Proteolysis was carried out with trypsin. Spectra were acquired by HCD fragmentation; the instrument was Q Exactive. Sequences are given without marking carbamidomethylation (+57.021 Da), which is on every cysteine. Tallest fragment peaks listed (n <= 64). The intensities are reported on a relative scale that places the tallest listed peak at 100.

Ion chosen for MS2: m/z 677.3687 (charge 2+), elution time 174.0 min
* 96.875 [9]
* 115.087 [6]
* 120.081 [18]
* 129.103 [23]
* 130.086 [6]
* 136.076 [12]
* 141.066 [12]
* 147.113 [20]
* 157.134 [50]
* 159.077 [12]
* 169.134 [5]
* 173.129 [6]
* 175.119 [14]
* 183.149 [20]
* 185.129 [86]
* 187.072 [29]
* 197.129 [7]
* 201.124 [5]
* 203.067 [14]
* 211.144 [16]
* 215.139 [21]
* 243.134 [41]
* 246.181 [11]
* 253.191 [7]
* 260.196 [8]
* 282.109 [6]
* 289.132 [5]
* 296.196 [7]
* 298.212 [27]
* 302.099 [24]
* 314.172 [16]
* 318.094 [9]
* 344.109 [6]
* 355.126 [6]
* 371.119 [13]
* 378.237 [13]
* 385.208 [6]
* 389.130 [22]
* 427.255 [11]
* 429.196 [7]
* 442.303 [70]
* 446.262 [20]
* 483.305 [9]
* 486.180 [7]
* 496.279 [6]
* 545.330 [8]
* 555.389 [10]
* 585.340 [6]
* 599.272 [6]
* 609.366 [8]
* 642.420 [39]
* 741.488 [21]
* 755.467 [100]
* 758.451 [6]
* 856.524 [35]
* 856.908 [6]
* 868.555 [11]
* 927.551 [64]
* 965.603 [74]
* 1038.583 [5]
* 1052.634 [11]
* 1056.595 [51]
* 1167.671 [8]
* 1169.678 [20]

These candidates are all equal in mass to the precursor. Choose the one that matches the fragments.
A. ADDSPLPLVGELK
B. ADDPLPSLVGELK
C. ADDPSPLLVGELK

The answer is ADDSPLPLVGELK, option A. Matched b and y ions per candidate: 16 for A, 8 for B and 10 for C.

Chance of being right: 99%
Explained peaks: 755.47 (y7); 965.60 (y9); 187.07 (b2); 302.10 (b3); 129.10 (y1-H2O); 389.13 (b4); 147.11 (y1); 446.26 (y4); 371.12 (b4-H2O); 378.24 (y7++); 159.08 (a2); 1052.63 (y10); 868.56 (y8); 318.09 (internal-DDS); 483.31 (y9++); 1167.67 (y11); 545.33 (y5); 609.37 (internal-PLVGEL); 260.20 (y2); 486.18 (b5); 130.09 (y1-NH3); 599.27 (b6); 496.28 (internal-PLVGE)
Likely also present: ALLEADVSLPVVK, charge 2, m/z 677.40; its peaks: 185.13 (b2); 246.18 (y2); 298.21 (b3); 427.26 (b4); 442.30 (y4); 555.39 (y5); 642.42 (y6); 741.49 (y7); 927.55 (y9); 1056.60 (y10); 1169.68 (y11)